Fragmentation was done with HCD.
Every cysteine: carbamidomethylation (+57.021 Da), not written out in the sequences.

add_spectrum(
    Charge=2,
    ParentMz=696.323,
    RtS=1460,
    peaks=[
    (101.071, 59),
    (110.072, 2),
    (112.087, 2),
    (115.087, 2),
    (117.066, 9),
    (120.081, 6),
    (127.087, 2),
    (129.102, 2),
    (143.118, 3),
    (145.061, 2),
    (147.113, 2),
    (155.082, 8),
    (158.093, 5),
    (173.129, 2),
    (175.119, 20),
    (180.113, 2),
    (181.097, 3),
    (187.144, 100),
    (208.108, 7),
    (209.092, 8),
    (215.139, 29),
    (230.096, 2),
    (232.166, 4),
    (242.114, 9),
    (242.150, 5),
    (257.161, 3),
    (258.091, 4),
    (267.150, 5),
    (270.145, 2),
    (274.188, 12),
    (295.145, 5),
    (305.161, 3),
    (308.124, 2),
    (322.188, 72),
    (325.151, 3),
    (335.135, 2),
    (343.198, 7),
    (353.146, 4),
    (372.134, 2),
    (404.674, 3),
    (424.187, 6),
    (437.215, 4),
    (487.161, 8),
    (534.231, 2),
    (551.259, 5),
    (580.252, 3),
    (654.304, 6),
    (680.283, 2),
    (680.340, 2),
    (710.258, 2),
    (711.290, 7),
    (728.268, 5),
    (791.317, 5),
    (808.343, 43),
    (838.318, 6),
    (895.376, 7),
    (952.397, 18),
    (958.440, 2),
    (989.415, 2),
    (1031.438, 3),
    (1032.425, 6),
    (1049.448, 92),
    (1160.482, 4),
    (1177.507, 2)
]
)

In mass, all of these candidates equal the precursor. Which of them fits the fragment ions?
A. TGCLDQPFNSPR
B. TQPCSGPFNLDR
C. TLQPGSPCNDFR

Option C, TLQPGSPCNDFR. The number of matched b and y ions is 1 for A, 2 for B and 13 for C.

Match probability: 99%
Identified fragments: y1 at 175.119; y2 at 322.188; y3 at 437.215; y4 at 551.259; y5 at 711.290; y6 at 808.343; y6++ at 404.674; y7 at 895.376; y8 at 952.397; y9 at 1049.448; y10 at 1177.507; b2 at 215.139; b3 at 343.198; y1-NH3 at 158.093; y2-NH3 at 305.161; y4-NH3 at 534.231; y6-NH3 at 791.317; y9-H2O at 1031.438; y9-NH3 at 1032.425; y10-NH3 at 1160.482; y10-H2O++ at 580.252; a2 at 187.144; int. GS-CO at 117.066; int. PG-CO at 127.087; int. GS at 145.061; int. PG at 155.082; int. PC-CO at 230.096; int. PGS at 242.114; int. LQ at 242.150; int. PC at 258.091; int. PCN at 372.134; int. PCND at 487.161; Q immonium at 101.071; R-NH3 immonium at 112.087; F immonium at 120.081